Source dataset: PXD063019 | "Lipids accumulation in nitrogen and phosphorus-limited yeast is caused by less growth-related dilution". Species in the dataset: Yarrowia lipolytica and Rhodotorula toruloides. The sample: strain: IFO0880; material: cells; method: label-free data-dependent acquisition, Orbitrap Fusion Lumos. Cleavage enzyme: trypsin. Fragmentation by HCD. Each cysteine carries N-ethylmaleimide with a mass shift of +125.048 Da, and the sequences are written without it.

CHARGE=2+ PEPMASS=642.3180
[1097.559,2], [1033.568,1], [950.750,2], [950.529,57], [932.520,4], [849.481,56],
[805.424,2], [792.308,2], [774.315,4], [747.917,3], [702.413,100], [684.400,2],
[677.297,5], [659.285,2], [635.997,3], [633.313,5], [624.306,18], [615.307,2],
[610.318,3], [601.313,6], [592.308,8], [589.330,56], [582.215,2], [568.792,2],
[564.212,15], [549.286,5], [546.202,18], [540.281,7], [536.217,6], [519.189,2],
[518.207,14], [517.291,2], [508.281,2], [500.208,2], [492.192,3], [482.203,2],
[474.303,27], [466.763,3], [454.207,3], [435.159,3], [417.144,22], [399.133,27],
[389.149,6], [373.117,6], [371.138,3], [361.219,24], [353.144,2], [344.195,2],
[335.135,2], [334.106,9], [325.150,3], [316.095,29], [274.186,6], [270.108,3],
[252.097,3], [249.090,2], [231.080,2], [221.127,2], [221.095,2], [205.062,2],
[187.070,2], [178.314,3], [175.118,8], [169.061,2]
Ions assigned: 169.061 (b2-H2O); 175.118 (y1); 187.070 (b2); 205.062 (internal GM(ox)); 221.095 (internal M(ox)T-CO); 231.080 (internal M(ox)T-H2O); 249.090 (internal M(ox)T); 270.108 (b3-CH4SO); 274.186 (y2); 316.095 (b3-H2O); 334.106 (b3); 344.195 (y3-NH3); 361.219 (y3); 417.144 (b4-H2O); 466.763 (y8-H2O++); 474.303 (y4); 517.291 (y9-CH4SO++); 540.281 (y9-H2O++); 549.286 (y9++); 564.212 (b5-H2O); 568.792 (y10-H2O++); 589.330 (y5); 610.318 (precursor-CH4SO++); 633.313 (precursor-H2O++); 677.297 (b6-H2O); 684.400 (y6-H2O); 702.413 (y6); 849.481 (y7); 932.520 (y8-H2O); 950.529 (y8); 1033.568 (y9-CH4SO); 1097.559 (y9)
Sequence: EGM(ox)TFLDLSVR (prob. 99%)
Elemental formula: C55H90N14O19S | Monoisotopic mass: 1282.6227 Da | Error: -1.0 ppm | Explained intensity: 74% | Observed mass: 1282.621 Da